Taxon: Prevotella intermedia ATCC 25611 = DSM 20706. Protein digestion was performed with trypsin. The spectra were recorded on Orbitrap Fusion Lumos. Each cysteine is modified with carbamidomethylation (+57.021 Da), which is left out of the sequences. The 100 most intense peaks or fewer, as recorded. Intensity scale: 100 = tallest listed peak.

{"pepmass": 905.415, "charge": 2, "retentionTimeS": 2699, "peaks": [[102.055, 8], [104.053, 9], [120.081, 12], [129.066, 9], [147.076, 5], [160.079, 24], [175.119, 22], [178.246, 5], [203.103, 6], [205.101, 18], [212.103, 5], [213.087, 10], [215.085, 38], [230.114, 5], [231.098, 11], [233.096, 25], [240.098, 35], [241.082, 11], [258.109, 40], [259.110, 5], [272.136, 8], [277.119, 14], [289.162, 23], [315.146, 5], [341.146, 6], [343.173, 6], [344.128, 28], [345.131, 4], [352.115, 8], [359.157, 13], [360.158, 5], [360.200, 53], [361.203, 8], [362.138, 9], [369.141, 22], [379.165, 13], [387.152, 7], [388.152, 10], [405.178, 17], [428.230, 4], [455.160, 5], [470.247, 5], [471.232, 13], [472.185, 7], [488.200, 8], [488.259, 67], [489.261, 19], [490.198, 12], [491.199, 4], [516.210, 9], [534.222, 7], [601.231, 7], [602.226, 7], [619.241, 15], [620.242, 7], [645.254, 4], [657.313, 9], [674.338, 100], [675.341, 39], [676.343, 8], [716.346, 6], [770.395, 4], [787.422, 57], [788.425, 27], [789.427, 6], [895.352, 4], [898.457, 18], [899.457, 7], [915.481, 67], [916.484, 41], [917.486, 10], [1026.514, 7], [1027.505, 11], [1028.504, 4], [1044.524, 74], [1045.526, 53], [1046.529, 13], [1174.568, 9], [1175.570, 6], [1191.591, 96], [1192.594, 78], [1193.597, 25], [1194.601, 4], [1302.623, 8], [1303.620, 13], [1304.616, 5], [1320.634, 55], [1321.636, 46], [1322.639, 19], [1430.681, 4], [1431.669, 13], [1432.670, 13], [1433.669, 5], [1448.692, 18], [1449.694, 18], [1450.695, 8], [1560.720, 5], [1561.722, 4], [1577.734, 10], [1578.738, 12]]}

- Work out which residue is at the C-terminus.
  Arginine, written R.

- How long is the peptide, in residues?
  14 residues.

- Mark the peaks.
  175.119: y1, 289.162: y2, 360.200: y3, 488.259: y4, 674.338: y5, 787.422: y6, 915.481: y7, 1044.524: y8, 1191.591: y9, 1320.634: y10, 1448.692: y11, 1577.734: y12, 233.096: b2, 362.138: b3, 490.198: b4, 619.241: b5, 895.352: b7, 272.136: y2-NH3, 343.173: y3-NH3, 470.247: y4-H2O, 471.232: y4-NH3, 657.313: y5-NH3, 770.395: y6-NH3, 898.457: y7-NH3, 1026.514: y8-H2O, 1027.505: y8-NH3, 1174.568: y9-NH3, 1302.623: y10-H2O, 1303.620: y10-NH3, 1430.681: y11-H2O, 1431.669: y11-NH3, 1560.720: y12-NH3, 215.085: b2-H2O, 344.128: b3-H2O, 472.185: b4-H2O, 601.231: b5-H2O, 205.101: a2, 203.103: int TE-CO, 213.087: int TE-H2O, 230.114: int EQ-CO, 231.098: int TE, 240.098: int EQ-H2O, 258.109: int EQ, 259.110: int EF-H2O, 277.119: int EF, 315.146: int WQ, 341.146: int TEQ-H2O, 359.157: int TEQ, 369.141: int EQE-H2O, 387.152: int EQE, 405.178: int QEF, 428.230: int QLW, 488.200: int TEQE, 534.222: int EQEF, 102.055: imm E, 104.053: imm M, 120.081: imm F, 345.131: b3-H2O isotope, 360.158: int TEQ isotope, 361.203: y3 isotope, 489.261: y4 isotope, 491.199: b4 isotope, 620.242: b5 isotope, 675.341: y5 isotope, 676.343: y5 2nd isotope, 788.425: y6 isotope, 789.427: y6 2nd isotope, 899.457: y7-NH3 isotope, 916.484: y7 isotope, 917.486: y7 2nd isotope, 1028.504: y8-NH3 isotope, 1045.526: y8 isotope, 1046.529: y8 2nd isotope, 1175.570: y9-NH3 isotope, 1192.594: y9 isotope, 1193.597: y9 2nd isotope, 1194.601: y9 3rd isotope, 1304.616: y10-NH3 isotope, 1321.636: y10 isotope, 1322.639: y10 2nd isotope, 1432.670: y11-NH3 isotope, 1433.669: y11-NH3 2nd isotope, 1449.694: y11 isotope, 1450.695: y11 2nd isotope, 1561.722: y12-NH3 isotope, 1578.738: y12 isotope

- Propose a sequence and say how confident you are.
  MTEQEFEQLWQANR
Estimated probability: 99%

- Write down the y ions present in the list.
  y1, y2, y3, y4, y5, y6, y7, y8, y9, y10, y11 and y12.